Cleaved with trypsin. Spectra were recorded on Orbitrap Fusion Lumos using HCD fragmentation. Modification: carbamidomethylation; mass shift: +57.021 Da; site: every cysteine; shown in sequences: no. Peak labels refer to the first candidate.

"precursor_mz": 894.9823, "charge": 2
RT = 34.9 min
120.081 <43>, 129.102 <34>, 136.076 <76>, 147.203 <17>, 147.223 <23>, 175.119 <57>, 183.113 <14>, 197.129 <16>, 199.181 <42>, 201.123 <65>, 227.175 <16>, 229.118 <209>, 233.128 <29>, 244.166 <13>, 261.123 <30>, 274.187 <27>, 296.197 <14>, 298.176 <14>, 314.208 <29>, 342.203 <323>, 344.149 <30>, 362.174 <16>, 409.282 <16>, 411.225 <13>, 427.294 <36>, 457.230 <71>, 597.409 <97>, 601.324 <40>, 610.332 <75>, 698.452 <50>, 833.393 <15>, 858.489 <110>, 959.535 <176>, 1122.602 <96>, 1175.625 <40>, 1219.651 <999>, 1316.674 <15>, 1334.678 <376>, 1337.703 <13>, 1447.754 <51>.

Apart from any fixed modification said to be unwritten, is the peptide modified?
No, there is none to report.

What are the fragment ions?
175.119 y1
274.187 y2
597.409 y5
698.452 y6
858.489 y7
959.535 y8
1122.602 y9
1219.651 y10
610.332 y10^2
1334.678 y11
1447.754 y12
229.118 b2
342.203 b3
601.324 y10-H2O^2
1316.674 y11-H2O
201.123 a2
314.208 a3
199.181 LI-CO internal
227.175 LI internal
233.128 PY-CO internal
261.123 PY internal
362.174 PYT internal
457.230 DLID internal
136.076 Imm-Y

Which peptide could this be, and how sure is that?
1) LDLIDPYTCTPLIVR 99%

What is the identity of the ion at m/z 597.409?
Identity of m/z 597.409: y5 - the last 5 residues (PLIVR), charge 1+.

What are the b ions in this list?
b2 and b3.